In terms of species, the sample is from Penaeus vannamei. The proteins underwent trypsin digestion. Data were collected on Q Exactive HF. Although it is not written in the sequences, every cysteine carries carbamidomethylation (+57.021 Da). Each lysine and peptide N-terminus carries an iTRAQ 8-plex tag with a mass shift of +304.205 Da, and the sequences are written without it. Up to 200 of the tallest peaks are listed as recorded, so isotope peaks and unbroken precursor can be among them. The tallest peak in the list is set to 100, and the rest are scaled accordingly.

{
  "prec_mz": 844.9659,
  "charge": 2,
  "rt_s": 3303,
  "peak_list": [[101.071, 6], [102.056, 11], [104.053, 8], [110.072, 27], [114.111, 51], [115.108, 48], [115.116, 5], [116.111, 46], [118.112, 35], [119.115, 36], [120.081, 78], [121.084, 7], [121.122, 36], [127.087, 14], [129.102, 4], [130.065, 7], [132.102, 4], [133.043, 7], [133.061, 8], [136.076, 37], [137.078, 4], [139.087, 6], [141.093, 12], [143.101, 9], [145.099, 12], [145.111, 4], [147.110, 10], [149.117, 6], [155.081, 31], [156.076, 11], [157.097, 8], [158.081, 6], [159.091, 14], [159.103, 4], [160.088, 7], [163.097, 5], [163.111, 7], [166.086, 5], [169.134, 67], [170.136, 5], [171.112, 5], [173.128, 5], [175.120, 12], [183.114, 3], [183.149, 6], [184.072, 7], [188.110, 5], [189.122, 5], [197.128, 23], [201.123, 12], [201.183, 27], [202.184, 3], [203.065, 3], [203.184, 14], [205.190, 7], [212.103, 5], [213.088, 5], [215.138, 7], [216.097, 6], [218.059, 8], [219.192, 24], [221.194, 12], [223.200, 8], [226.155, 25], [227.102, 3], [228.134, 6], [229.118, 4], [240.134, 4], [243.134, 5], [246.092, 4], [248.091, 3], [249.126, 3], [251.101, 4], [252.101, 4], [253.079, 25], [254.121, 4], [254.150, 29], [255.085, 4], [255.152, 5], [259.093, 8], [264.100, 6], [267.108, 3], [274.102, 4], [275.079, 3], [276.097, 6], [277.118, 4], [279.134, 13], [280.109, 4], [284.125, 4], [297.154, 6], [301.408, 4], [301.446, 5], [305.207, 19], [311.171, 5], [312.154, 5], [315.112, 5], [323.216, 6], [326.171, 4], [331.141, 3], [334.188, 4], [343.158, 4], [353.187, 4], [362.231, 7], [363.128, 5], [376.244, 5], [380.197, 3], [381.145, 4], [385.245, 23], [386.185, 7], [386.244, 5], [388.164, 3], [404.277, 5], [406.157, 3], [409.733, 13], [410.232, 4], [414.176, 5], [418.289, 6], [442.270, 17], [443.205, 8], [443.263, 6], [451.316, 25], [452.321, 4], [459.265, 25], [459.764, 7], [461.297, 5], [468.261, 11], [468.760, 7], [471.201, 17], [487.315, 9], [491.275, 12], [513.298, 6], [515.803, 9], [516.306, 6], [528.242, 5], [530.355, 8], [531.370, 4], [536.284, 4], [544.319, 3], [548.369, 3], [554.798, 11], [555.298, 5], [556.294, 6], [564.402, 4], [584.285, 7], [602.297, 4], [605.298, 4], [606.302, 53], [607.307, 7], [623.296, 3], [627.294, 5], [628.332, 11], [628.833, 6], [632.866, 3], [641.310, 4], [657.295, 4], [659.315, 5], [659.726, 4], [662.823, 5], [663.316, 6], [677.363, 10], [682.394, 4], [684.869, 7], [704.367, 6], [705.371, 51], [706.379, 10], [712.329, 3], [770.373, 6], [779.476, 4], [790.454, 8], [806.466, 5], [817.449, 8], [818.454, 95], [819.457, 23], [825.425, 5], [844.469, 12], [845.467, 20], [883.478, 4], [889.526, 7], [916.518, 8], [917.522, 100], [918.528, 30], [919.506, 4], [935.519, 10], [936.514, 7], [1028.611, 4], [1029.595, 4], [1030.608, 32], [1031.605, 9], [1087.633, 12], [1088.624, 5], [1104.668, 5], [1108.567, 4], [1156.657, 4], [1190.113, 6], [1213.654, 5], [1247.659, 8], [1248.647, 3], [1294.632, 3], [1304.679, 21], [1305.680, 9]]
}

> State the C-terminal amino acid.
Leucine or isoleucine, i.e. L/I.

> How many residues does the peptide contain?
A total of 14 residues.

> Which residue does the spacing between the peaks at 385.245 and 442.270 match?
The two peaks differ by 57.025; this matches glycine (G), residue mass 57.021.

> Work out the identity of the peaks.
y1 132.102, y2 189.122, y4 385.245, y5 442.270, y6 602.297, y7 659.315, b1 362.231, b2 491.275, b3 606.302, b4 705.371, b5 818.454, b6 917.522, b7 1030.608, b8 1087.633, b9 1247.659, b10 1304.679, y2-H2O 171.112, a5 790.454, a6 889.526, internal-GPV 254.150, internal-GCG 275.079, internal-GPVG 311.171, internal-CGP 315.112, internal-LGC 331.141, internal-LGCG 388.164, imm(E) 102.056, imm(C(cam)) 133.043, reporter ion 114.111, reporter ion 115.108, reporter ion 115.116, reporter ion 116.111, reporter ion 118.112, reporter ion 119.115, reporter ion 121.122, internal-GPV iso1 255.152, b3 iso1 607.307, b4 iso1 706.379, b5 iso1 819.457, b6 iso1 918.528, b7 iso1 1031.605, b10 iso1 1305.680

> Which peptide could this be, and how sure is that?
#1 GEDVLVLGCGPVGL - 0.99

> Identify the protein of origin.
Enoyl reductase (ER) domain-containing protein (C7M84_000754, A0A423TVN0), residues 173 to 186.